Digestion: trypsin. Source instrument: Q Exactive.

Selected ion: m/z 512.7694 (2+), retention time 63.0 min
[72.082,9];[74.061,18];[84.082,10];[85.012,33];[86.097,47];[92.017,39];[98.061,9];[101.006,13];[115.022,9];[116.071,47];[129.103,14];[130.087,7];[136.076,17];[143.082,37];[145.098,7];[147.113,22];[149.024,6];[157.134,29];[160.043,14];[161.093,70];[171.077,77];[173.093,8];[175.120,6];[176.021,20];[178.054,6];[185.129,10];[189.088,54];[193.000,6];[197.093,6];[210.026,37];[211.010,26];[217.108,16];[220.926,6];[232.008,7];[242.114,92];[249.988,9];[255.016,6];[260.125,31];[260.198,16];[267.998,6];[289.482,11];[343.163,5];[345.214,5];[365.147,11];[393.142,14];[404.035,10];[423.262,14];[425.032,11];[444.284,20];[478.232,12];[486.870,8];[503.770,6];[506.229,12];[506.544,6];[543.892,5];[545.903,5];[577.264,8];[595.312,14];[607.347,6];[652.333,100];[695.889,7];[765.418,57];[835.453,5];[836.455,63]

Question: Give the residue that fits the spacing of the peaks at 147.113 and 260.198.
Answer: Observed difference: 113.085. Matching residue: leucine or isoleucine (L/I). Residue mass: 113.084.

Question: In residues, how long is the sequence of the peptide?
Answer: The peptide has 10 residues.

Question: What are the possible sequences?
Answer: STALGGDYLK
Confidence: confident, 99%

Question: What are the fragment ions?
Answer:
  652.333 y6
  242.114 b3-H2O
  171.077 b2-H2O
  161.093 a2
  836.455 y8
  765.418 y7
  189.088 b2
  86.097 L/I immonium
  260.125 b3
  157.134 internal AL-CO
  147.113 y1
  74.061 T immonium
  136.076 Y immonium
  260.198 y2
  393.142 internal GGDY
  129.103 y1-H2O
  595.312 y5
  423.262 y3
  185.129 internal AL
  84.082 K-NH3 immonium
  173.093 internal TA
  145.098 internal TA-CO
  130.087 y1-NH3
  503.770 precursor-H2O²⁺
  343.163 internal LGGD

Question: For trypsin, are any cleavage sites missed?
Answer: Zero.

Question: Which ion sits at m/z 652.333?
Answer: It is y6 at m/z 652.333: the last 6 residues (GGDYLK), charge 1+.